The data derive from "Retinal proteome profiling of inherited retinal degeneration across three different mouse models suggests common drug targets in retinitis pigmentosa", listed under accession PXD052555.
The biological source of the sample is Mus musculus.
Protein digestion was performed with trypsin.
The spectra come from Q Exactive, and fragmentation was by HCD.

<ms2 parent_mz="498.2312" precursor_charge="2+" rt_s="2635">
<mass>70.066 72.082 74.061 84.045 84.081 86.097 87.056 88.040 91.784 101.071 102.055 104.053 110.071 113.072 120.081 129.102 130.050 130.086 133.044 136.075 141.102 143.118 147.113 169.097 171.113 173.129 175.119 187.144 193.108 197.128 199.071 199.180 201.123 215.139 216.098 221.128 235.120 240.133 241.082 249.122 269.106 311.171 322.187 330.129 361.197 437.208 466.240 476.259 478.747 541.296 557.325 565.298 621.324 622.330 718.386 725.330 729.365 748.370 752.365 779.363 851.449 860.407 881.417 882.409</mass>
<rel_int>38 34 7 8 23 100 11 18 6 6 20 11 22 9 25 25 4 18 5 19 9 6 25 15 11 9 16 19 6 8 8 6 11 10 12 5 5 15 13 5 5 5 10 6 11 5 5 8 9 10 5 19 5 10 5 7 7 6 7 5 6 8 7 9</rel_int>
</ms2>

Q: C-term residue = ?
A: Lysine, K.

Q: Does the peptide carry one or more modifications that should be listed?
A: Yes, it is modified: oxidation on M6.

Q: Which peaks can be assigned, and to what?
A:
147.113	y(1)
621.324	y(5)
311.171	y(5) 2+
752.365	y(6)
881.417	y(7)
129.102	y(1)-H2O
130.086	y(1)-NH3
557.325	y(5)-CH4SO
87.056	a(1)
216.098	a(2)
72.082	immonium V
84.045	immonium E-H2O
84.081	immonium K-NH3
86.097	immonium L/I
88.040	immonium D
102.055	immonium E
104.053	immonium M

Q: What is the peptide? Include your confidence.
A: NEMDVM(+15.99)IK - good; or NEM(+15.99)DVMIK - speculative
The doubt is over which residue is modified.